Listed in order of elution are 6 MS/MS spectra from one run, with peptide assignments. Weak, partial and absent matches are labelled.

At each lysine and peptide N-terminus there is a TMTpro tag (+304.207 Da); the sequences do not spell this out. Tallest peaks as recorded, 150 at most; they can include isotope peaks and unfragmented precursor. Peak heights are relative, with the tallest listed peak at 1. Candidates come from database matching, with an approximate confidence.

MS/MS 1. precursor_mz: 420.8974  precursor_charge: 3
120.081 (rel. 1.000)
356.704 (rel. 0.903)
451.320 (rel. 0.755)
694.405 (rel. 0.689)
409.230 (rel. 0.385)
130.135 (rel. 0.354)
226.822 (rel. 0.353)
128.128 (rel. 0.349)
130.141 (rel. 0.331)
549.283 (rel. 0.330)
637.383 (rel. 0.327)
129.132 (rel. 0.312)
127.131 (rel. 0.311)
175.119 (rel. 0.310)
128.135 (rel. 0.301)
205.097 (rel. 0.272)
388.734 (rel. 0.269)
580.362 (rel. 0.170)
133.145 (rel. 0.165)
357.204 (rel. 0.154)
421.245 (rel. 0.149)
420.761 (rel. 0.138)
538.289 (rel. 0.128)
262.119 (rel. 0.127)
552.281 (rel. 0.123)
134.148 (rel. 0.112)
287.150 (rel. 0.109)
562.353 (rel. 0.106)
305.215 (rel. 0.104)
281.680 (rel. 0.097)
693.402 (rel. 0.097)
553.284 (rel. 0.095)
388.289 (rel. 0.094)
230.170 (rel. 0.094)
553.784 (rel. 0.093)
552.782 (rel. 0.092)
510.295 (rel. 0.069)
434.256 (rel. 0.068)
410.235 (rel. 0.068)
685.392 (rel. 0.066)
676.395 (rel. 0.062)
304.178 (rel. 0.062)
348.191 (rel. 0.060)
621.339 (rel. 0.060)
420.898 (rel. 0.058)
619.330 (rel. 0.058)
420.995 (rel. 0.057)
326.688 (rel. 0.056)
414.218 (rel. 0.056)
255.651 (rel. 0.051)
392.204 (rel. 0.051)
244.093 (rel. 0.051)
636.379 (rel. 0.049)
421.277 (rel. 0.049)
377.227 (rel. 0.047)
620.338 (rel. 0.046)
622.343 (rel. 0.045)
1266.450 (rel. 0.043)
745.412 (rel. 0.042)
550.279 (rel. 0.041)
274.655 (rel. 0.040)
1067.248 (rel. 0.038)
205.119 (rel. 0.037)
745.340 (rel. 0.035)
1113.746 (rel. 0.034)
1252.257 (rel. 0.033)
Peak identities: y1 at 175.119, y3 at 409.230, y3 2+ at 205.119, y5 2+ at 356.704, y6 2+ at 414.218, b1 at 434.256, b2 at 549.283, y3-NH3 at 392.204, y4-NH3 2+ at 274.655, y5-NH3 2+ at 348.191, parent 3+ at 420.898, int FR at 304.178, int FRPH at 538.289, imm F at 120.081, whole tag at 305.215, reporter at 127.131, reporter at 128.128, reporter at 128.135, reporter at 129.132, reporter at 130.135, reporter at 130.141, reporter at 133.145, reporter at 134.148, y5 2+ 13C at 357.204, y3 13C at 410.235
Sequence: EDFRPHR, 50%; alternatively anything else, 50%

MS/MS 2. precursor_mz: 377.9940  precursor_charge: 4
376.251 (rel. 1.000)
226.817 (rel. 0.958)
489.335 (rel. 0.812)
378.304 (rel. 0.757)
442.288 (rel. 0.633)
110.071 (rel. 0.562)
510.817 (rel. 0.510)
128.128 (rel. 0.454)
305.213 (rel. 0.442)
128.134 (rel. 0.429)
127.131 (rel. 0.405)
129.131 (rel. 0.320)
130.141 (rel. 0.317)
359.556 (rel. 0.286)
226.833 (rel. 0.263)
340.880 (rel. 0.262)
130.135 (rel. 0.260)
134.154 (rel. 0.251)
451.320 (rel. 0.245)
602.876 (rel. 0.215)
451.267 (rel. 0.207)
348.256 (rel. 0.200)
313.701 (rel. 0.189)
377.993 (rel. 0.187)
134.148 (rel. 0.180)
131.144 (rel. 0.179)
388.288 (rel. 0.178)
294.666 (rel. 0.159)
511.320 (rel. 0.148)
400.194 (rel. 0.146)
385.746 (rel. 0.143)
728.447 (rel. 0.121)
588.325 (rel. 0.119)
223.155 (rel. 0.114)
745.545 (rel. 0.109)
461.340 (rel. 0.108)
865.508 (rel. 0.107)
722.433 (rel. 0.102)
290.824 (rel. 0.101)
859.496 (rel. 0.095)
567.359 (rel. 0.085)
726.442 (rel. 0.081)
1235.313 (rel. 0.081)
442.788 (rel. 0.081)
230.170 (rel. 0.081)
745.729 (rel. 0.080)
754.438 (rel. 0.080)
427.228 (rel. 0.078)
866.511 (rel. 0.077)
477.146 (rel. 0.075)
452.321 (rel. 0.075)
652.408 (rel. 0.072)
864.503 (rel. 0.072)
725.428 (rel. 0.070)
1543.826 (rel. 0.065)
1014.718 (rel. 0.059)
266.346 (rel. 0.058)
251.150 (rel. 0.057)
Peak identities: y1 at 451.320, y3 2+ at 385.746, y4 2+ at 442.288, y5 2+ at 510.817, y5 3+ at 340.880, y6 2+ at 567.359, b1 at 376.251, b2 at 489.335, b3 2+ at 313.701, a1 at 348.256, a2 at 461.340, parent 4+ at 377.993, int IH-CO at 223.155, int IH at 251.150, imm H at 110.071, whole tag at 305.213, reporter at 127.131, reporter at 128.128, reporter at 128.134, reporter at 129.131, reporter at 130.135, reporter at 130.141, reporter at 131.144, reporter at 134.148, reporter at 134.154, y4 2+ 13C at 442.788, y1 13C at 452.321, y5 2+ 13C at 511.320
Sequence: AIHIYRK, 90%
Matched intensity: 64%
Stretches of unproven order: Y5-R6

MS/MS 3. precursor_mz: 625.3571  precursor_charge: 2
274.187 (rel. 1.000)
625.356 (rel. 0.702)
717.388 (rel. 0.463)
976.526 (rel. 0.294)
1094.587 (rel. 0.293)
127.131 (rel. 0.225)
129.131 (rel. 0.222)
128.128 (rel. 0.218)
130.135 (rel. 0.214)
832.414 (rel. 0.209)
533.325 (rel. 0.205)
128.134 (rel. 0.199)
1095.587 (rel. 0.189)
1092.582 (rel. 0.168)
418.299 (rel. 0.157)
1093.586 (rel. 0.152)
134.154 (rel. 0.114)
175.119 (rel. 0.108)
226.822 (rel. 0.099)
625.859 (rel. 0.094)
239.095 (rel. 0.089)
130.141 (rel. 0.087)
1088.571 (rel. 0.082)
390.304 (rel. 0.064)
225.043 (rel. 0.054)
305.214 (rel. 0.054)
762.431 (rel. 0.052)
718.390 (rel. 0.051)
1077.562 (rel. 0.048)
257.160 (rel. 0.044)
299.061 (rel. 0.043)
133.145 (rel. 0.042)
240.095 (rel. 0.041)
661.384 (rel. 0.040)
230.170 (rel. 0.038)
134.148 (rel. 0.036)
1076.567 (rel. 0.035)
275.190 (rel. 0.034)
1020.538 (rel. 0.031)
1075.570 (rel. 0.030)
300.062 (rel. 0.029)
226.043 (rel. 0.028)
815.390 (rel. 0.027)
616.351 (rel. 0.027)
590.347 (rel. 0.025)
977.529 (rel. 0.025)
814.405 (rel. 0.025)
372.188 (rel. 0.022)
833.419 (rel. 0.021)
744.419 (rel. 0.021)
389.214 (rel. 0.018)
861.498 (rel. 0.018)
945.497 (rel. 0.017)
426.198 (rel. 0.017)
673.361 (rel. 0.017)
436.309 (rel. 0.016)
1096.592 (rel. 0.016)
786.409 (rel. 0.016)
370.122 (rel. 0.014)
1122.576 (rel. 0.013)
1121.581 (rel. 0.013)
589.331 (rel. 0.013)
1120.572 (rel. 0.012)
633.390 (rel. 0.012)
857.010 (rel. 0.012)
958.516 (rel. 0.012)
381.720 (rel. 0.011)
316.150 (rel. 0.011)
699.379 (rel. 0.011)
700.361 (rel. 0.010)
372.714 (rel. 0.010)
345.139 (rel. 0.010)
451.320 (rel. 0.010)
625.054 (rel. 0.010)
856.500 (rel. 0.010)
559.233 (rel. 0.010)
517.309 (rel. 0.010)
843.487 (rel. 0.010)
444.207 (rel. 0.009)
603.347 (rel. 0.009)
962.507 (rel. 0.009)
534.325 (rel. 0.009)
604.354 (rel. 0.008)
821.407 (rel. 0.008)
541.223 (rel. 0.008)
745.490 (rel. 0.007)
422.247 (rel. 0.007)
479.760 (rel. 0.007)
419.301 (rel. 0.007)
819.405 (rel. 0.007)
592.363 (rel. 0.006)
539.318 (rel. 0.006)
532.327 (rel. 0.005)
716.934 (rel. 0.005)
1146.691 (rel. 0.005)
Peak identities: y1 at 175.119, y2 at 274.187, y3 at 389.214, y5 at 603.347, y7 at 717.388, y8 at 832.414, b1 at 418.299, b2 at 533.325, b3 at 590.347, b6 at 861.498, b7 at 976.526, y2-NH3 at 257.160, y3-NH3 at 372.188, y7-H2O at 699.379, y7-NH3 at 700.361, y8-H2O at 814.405, y8-NH3 at 815.390, b6-H2O at 843.487, b7-H2O at 958.516, a1 at 390.304, parent-H2O 2+ at 616.351, parent 2+ at 625.356, whole tag at 305.214, reporter at 127.131, reporter at 128.128, reporter at 128.134, reporter at 129.131, reporter at 130.135, reporter at 130.141, reporter at 133.145, reporter at 134.148, reporter at 134.154, y2 13C at 275.190, b1 13C at 419.301, b2 13C at 534.325, parent 2+ 13C at 625.859, y7 13C at 718.390, y8 13C at 833.419, b7 13C at 977.529
Sequence: IDGGTLDVR, 60%; alternatively LNSLEDVR, 10%; alternatively anything else, 30%

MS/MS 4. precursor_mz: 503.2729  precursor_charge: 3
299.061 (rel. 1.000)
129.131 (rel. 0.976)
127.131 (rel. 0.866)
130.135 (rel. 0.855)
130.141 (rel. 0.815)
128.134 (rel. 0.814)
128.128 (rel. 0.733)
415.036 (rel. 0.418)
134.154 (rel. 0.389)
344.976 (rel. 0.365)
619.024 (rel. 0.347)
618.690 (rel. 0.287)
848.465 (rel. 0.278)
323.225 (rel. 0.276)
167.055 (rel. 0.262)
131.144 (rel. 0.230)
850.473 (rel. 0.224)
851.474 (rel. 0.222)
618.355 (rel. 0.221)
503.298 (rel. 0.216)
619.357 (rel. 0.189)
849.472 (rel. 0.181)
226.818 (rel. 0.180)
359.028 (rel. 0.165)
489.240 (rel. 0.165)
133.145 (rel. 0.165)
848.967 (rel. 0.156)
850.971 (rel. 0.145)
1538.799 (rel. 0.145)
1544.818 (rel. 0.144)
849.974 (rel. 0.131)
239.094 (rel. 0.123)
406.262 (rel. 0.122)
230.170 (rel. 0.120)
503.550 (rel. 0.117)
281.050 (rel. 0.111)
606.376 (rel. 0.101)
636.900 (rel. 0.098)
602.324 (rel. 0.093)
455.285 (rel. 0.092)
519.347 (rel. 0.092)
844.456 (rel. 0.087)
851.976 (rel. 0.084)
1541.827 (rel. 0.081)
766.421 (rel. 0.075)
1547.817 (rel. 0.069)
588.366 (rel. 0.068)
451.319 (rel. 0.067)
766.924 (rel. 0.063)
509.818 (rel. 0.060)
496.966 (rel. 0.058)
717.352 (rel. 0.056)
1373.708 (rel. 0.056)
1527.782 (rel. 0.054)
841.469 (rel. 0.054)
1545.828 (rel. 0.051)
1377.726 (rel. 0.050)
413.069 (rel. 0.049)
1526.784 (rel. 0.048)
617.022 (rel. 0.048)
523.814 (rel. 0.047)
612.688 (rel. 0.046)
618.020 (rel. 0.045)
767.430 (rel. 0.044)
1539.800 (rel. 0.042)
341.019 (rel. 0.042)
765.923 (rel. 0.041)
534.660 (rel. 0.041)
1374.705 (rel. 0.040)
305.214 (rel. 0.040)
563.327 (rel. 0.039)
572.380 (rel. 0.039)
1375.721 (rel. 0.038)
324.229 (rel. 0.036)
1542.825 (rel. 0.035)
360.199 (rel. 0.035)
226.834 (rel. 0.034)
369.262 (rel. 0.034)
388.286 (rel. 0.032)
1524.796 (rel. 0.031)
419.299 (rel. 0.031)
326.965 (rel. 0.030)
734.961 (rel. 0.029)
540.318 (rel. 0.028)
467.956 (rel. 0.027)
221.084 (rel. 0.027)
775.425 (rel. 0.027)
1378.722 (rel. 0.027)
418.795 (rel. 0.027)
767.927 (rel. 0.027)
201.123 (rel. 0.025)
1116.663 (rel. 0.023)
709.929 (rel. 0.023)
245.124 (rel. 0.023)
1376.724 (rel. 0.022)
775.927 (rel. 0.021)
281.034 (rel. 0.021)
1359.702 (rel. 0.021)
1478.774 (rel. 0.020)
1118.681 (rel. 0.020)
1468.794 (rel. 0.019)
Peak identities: y3 at 360.199, y4 at 489.240, y4 2+ at 245.124, y5 at 602.324, y6 at 717.352, b1 at 406.262, b2 at 519.347, b3 at 606.376, b3-H2O at 588.366, whole tag at 305.214, reporter at 127.131, reporter at 128.128, reporter at 128.134, reporter at 129.131, reporter at 130.135, reporter at 130.141, reporter at 131.144, reporter at 133.145, reporter at 134.154
Sequence: TISANDLENAR, 90%
Matched intensity: 44%
Stretches of unproven order: A4-N5, N9-R11

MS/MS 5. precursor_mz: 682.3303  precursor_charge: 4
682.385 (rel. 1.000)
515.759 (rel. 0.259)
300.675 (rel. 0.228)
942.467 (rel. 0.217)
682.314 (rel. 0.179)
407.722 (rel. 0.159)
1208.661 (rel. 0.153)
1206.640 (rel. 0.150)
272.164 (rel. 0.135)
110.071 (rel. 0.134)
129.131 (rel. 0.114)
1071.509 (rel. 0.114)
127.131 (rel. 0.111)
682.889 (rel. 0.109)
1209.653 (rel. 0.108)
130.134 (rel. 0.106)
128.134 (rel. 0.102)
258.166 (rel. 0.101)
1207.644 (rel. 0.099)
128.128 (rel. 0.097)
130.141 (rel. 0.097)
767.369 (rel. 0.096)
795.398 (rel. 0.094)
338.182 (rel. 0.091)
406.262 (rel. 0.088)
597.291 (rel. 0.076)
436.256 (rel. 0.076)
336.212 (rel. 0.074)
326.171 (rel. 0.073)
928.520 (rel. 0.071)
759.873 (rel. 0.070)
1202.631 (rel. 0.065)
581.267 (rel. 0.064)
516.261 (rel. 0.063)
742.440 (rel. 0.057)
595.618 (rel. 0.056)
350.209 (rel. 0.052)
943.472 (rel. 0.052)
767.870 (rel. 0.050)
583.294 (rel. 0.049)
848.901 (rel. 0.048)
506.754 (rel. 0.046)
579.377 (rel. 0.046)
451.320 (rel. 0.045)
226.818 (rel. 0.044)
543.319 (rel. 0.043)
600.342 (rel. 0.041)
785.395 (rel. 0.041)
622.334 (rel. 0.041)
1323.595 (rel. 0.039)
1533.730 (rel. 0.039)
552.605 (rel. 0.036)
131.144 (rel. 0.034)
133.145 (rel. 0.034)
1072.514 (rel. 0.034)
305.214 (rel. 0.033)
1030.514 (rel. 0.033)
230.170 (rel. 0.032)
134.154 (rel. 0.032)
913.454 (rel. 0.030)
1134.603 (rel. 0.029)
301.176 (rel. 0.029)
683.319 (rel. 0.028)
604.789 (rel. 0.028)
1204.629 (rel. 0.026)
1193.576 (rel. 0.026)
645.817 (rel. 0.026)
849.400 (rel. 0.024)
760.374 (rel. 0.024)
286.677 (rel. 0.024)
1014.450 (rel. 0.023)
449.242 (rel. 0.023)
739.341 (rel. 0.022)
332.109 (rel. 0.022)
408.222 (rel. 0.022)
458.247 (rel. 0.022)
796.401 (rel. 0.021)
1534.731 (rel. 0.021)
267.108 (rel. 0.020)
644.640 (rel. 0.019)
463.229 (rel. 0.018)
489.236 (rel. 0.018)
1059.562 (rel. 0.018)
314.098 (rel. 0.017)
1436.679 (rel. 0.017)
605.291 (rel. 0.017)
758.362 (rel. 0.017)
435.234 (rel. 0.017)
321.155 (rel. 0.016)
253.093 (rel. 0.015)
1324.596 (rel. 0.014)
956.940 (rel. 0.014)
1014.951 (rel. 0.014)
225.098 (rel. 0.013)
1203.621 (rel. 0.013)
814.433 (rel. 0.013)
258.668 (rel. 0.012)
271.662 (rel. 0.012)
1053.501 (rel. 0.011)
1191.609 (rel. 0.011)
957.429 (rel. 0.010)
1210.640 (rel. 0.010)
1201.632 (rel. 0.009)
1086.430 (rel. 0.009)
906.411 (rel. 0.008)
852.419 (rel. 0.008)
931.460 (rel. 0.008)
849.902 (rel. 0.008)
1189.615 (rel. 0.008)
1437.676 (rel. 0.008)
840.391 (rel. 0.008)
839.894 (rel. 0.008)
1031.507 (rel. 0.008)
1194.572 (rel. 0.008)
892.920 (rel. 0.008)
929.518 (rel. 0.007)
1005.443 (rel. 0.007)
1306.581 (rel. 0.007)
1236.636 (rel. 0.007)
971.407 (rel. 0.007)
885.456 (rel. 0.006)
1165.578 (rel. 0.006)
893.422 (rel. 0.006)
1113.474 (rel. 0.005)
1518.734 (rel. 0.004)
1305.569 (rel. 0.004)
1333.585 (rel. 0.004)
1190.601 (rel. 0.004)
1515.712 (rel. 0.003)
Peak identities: y2 at 338.182, y5 at 581.267, y7 at 795.398, y8 at 942.467, y9 at 1071.509, y10 2+ at 604.789, y11 at 1323.595, y12 at 1436.679, y13 at 1533.730, y13 2+ at 767.369, y14 2+ at 848.901, y15 2+ at 906.411, y16 2+ at 956.940, y17 2+ at 1014.450, b1 at 406.262, b2 at 543.319, b2 2+ at 272.164, b3 at 600.342, b3 2+ at 300.675, b4 2+ at 350.209, b5 at 814.433, b5 2+ at 407.722, b6 2+ at 458.247, b7 at 1030.514, b7 2+ at 515.759, b8 at 1193.576, b8 2+ at 597.291, b9 2+ at 645.817, b11 at 1518.734, b11 2+ at 759.873, b12 3+ at 552.605, b13 2+ at 892.920, b13 3+ at 595.618, b14 3+ at 644.640, y2-NH3 at 321.155, y9-H2O at 1053.501, y13-H2O at 1515.712, y13-H2O 2+ at 758.362, y14-H2O 2+ at 839.894, y17-H2O 2+ at 1005.443, b6-H2O 2+ at 449.242, b7-H2O 2+ at 506.754, a8 at 1165.578, int DH-CO at 225.098, int DH at 253.093, int HE at 267.108, int DTD-H2O at 314.098, int PLD at 326.171, int DTD at 332.109, int PLDH at 463.229, int DYPL at 489.236, int PLDHEF at 739.341, imm H at 110.071, whole tag at 305.214, reporter at 127.131, reporter at 128.128, reporter at 128.134, reporter at 129.131, reporter at 130.134, reporter at 130.141, reporter at 131.144, reporter at 133.145, reporter at 134.154, b3 2+ 13C at 301.176, b5 2+ 13C at 408.222, b7 2+ 13C at 516.261, y10 2+ 13C at 605.291, b11 2+ 13C at 760.374, y13 2+ 13C at 767.870, y7 13C at 796.401, y14-H2O 2+ 13C at 840.391, y14 2+ 13C at 849.400, y14 2+ 13C2 at 849.902, b13 2+ 13C at 893.422, y8 13C at 943.472, y17 2+ 13C at 1014.951, y9 13C at 1072.514, b8 13C at 1194.572, y11 13C at 1324.596, y12 13C at 1437.676, y13 13C at 1534.731
Sequence: THGVDTDYPLDHEFITGGEYR, 99%
Matched intensity: 58%
Stretches of unproven order: I15-T16, G17-E19, Y20-R21

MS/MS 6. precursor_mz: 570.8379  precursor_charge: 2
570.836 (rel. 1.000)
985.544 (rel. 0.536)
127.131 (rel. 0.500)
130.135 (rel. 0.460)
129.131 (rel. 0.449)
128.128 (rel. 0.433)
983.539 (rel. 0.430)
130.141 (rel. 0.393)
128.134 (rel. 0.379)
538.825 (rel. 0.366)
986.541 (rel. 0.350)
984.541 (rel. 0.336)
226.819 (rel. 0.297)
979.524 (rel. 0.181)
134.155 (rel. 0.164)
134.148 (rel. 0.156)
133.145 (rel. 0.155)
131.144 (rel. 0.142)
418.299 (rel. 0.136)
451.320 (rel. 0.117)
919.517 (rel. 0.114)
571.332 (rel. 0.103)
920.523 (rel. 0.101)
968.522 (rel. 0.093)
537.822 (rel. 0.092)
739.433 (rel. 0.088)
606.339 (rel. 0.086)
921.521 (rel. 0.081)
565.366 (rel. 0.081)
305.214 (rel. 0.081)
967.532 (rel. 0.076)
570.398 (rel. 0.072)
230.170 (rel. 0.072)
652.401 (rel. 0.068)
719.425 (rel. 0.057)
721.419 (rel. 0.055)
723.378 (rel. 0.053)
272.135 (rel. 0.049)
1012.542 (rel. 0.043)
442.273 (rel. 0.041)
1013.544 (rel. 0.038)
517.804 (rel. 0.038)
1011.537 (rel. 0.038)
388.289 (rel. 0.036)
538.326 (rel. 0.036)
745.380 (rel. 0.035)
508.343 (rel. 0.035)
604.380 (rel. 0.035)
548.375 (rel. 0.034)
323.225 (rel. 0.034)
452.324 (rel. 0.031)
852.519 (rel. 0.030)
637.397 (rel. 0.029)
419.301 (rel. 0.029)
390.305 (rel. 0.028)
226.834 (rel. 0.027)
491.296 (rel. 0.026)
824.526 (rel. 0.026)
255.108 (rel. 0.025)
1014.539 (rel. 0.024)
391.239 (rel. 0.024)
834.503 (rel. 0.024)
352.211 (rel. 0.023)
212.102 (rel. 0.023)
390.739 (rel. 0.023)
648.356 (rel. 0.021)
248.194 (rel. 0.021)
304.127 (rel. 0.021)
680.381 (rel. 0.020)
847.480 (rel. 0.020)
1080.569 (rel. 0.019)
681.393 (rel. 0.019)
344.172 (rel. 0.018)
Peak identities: y6 at 723.378, b1 at 418.299, b2 at 565.366, b3 at 652.401, b4 at 739.433, b5 at 852.519, y2-NH3 at 272.135, b4-H2O at 721.419, b5-H2O at 834.503, a1 at 390.305, a5 at 824.526, parent 2+ at 570.836, whole tag at 305.214, reporter at 127.131, reporter at 128.128, reporter at 128.134, reporter at 129.131, reporter at 130.135, reporter at 130.141, reporter at 131.144, reporter at 133.145, reporter at 134.148, reporter at 134.155, b1 13C at 419.301, parent 2+ 13C at 571.332
Sequence: LFSSINR, 70%; alternatively anything else, 30%

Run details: Protease: trypsin. Data were collected on Orbitrap Fusion Lumos.